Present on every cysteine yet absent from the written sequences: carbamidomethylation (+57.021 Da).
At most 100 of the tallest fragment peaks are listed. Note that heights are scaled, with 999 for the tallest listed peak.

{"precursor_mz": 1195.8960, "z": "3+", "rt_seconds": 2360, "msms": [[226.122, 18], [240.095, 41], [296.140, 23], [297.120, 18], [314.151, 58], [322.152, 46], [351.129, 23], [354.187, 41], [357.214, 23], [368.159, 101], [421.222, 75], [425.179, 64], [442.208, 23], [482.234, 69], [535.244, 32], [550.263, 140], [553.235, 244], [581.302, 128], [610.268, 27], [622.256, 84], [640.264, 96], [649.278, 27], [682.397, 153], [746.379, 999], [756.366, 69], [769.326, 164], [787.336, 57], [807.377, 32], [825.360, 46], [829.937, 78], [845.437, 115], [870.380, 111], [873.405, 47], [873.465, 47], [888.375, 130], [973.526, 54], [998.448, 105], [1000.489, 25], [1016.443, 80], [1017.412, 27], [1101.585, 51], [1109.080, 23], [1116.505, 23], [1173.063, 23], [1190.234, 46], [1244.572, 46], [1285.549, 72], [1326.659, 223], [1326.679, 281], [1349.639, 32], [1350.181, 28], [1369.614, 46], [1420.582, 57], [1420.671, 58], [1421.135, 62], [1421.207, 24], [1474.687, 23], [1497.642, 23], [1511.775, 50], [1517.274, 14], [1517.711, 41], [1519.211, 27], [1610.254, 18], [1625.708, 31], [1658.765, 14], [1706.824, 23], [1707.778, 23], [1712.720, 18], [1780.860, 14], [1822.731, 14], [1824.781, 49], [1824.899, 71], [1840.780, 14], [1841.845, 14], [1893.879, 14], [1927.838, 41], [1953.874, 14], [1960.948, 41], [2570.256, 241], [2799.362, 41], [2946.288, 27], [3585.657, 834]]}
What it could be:
#1 [Gln->pyro-Glu]-QQQGQSFTQPQQQQSQSFGQPQQQVPVEVM[Oxidation]R - 99%
Mods: cyclisation to pyroglutamate on the N-terminus and oxidation on M30
Formula: C151H233N47O53S
Calculated monoisotopic mass: 3584.6703 Da
Explained intensity: 70%
Bond coverage: 21 of 30
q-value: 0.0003
Residues the ladder does not order: Q1-Q2, P10-Q11, S15-S17, G19-Q20, P21-Q22, Q24-V25, P26-V27, M30-R31
Peaks accounted for: 240.095: b2, 322.152: y2, 351.129: b3-NH3, 368.159: b3, 421.222: y3, 425.179: b4, 482.234: internal QPQQ, 550.263: y4, 553.235: b5, 581.302: internal PQQQV, 622.256: b6-H2O, 640.264: b6, 746.379: y6, 769.326: b7-H2O, 787.336: b7, 870.380: b8-H2O, 888.375: b8, 973.526: y8, 998.448: b9-H2O, 1016.443: b9, 1101.585: y9, 1173.063: y20++, 1190.234: precursor-NH3+++, 1326.679: y11, 1349.639: y23++, 1369.614: b12, 1497.642: b13, 1511.775: y13, 1625.708: b14, 1927.838: b17, 1960.948: y17, 2570.256: y22, 2799.362: y24, 3585.657: precursor

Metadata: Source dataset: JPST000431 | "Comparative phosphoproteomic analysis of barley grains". The sample: organism: Hordeum vulgare; material: seed embryo; extract: phosphopeptide enrichment (HAMMOC). Proteolysis: trypsin. Recorded on TripleTOF 5600.